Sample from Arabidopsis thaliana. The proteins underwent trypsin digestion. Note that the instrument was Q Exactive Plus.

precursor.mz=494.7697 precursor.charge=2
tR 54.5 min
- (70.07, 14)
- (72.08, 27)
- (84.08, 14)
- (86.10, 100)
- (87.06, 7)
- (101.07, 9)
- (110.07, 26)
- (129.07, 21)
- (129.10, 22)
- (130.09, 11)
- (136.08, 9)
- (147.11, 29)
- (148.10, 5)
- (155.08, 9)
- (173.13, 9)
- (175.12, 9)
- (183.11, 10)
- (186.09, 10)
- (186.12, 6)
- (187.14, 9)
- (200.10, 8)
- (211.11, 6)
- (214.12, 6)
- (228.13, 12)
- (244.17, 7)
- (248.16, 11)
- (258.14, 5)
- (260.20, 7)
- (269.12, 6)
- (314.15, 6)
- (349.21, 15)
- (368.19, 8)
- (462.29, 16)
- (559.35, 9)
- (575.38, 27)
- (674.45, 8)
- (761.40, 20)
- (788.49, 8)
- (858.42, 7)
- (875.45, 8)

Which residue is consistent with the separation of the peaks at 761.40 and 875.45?
The gap amounts to 114.05; the matching residue is asparagine (N) at residue mass 114.04.

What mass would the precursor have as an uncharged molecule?
Result 987.525 Da; calc: (m/z − 1.00728) × 2.

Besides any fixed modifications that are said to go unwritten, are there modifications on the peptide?
No.

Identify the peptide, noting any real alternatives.
LNSDGEILK, probability 0.99

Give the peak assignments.
ion	m/z
y1	147.11
y2	260.20
y5	559.35
y7	761.40
y8	875.45
b2	228.13
y1-H2O	129.10
y1-NH3	130.09
y8-NH3	858.42
b2-NH3	211.11
imm K-NH3	84.08
imm L/I	86.10
imm N	87.06
Another precursor seems to contribute: AGANVILTTK, charge 2, m/z 494.29; its peaks: b2 129.07, b3 200.10, y2 248.16, b4 314.15, y3 349.21, y4 462.29, y5 575.38, y7 788.49